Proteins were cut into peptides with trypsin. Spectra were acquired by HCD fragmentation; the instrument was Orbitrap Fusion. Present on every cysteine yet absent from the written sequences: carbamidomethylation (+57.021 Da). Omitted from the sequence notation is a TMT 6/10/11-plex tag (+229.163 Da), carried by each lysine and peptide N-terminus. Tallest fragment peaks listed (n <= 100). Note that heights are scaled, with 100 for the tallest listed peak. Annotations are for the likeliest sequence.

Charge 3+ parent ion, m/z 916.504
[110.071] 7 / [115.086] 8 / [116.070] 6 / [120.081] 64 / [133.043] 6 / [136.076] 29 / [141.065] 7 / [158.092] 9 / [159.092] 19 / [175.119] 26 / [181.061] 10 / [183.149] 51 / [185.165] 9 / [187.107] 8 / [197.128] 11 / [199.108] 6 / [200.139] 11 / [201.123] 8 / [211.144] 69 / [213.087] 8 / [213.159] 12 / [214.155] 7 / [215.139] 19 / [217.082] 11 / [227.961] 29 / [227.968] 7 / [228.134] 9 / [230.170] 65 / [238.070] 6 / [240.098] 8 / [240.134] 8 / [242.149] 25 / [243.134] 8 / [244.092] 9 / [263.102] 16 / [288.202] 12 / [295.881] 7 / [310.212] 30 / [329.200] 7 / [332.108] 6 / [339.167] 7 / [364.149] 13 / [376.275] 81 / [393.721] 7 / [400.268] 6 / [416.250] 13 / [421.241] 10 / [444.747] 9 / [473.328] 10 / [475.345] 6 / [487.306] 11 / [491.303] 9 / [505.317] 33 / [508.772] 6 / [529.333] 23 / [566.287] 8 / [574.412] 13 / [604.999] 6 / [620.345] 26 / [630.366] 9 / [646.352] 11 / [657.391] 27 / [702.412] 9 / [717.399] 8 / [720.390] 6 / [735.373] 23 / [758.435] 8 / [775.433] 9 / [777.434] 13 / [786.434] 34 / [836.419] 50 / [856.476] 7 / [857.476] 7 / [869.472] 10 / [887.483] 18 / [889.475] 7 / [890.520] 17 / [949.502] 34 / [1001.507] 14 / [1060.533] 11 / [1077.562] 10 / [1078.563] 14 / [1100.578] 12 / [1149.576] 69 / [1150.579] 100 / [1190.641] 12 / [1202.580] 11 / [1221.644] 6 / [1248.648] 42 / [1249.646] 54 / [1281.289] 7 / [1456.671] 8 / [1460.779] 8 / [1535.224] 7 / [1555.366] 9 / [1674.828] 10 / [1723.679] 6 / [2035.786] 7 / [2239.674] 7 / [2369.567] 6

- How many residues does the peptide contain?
  Its length is 19 residues.

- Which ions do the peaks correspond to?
    376.275 y1
  505.317 y2
  620.345 y3
  735.373 y4
  836.419 y5
  949.502 y6
  1077.562 y7
  1190.641 y8
  857.476 y13^2
  416.250 b1
  529.333 b2
  657.391 b3
  786.434 b4
  887.483 b5
  1149.576 b7
  1248.648 b8
  487.306 y2-H2O
  1060.533 y7-NH3
  869.472 b5-H2O
  758.435 a4
  310.212 internal VPL
  332.108 internal TDD
  364.149 internal TFD
  120.081 imm(F)
  159.092 imm(W)
  230.170 intact tag
  1249.646 b8 13C

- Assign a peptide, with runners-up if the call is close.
  WLQETFDVPLVIQLTDDEK - confident

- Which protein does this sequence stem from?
  Tryptophan--tRNA ligase, cytoplasmic (TrpRS, Q0KI98), residues 143 to 161.

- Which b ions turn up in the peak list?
  b1, b2, b3, b4, b5, b7 and b8.

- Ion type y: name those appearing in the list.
  y1, y2, y3, y4, y5, y6, y7, y8 and y13.

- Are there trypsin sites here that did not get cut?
  No.